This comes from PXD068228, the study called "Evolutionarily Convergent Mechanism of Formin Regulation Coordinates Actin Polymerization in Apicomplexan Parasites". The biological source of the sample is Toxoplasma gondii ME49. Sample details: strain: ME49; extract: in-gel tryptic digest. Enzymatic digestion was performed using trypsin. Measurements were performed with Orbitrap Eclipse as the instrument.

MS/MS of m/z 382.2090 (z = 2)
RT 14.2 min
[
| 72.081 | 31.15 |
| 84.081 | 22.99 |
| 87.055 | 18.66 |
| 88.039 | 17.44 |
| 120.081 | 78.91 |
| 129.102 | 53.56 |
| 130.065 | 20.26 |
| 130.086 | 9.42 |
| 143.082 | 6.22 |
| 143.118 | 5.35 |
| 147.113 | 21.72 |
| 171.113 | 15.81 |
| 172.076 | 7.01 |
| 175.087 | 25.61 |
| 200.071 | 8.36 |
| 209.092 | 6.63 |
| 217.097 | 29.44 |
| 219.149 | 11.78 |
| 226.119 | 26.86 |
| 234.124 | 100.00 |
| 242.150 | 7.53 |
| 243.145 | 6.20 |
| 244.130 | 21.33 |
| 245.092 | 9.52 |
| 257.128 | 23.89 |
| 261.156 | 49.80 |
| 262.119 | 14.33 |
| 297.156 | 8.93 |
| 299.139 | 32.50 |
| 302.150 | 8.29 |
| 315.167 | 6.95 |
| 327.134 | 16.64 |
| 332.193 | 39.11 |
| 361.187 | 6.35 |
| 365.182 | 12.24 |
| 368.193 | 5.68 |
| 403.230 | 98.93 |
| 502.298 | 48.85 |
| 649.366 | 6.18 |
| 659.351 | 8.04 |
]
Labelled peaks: 147.113 is y1 | 261.156 is y2 | 332.193 is y3 | 403.230 is y4 | 502.298 is y5 | 649.366 is y6 | 262.119 is b2 | 361.187 is b3 | 129.102 is y1-H2O | 130.086 is y1-NH3 | 243.145 is y2-H2O | 244.130 is y2-NH3 | 315.167 is y3-NH3 | 245.092 is b2-NH3 | 87.055 is a1 | 234.124 is a2 | 143.082 is int AA | 143.118 is int VA-CO | 171.113 is int VA | 242.150 is int VAA | 72.081 is V immonium | 84.081 is K-NH3 immonium | 120.081 is F immonium
Best match: NFVAANK (prob. 99%)
Modified residues: none
Formula: C34H54N10O10
Calculated mass: 762.4024 Da
Precursor error: +1.3 ppm
Matched intensity: 72%
Measured neutral mass: 762.403 Da
Residues whose order the peaks leave open: none